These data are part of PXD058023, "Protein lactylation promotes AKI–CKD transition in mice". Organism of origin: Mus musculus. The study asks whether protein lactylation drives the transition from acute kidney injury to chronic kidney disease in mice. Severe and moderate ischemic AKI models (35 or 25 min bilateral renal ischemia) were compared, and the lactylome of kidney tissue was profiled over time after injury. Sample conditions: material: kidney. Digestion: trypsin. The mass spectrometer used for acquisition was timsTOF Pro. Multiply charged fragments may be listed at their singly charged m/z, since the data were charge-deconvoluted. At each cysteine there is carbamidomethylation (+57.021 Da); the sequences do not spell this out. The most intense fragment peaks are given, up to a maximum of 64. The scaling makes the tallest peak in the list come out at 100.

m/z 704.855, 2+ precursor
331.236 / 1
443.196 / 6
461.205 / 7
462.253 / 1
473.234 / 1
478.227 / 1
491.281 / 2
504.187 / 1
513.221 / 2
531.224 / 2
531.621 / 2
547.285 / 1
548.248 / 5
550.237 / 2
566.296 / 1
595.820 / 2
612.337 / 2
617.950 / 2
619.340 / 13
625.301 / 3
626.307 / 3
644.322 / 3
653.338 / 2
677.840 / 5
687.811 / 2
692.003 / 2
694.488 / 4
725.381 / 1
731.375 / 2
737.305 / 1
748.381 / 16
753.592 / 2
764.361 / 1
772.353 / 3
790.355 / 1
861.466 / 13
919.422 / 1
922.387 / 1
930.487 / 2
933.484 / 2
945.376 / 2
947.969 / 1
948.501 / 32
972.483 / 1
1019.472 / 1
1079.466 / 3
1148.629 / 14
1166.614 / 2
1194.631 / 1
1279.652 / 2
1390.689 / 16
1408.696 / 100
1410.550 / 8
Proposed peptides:
  EMK(+72.02)SLEQSGSLK	0.75
  anything else	0.25
Neutral mass: 1407.695 Da
Explained peaks:
1408.696 precursor
948.501 y9
748.381 y7
861.466 y8
619.340 y6
461.205 b3
443.196 b3-H2O
772.353 b6-H2O
1279.652 y11
491.281 y5
930.487 y9-H2O
566.296 y10-NH3^2
790.355 b6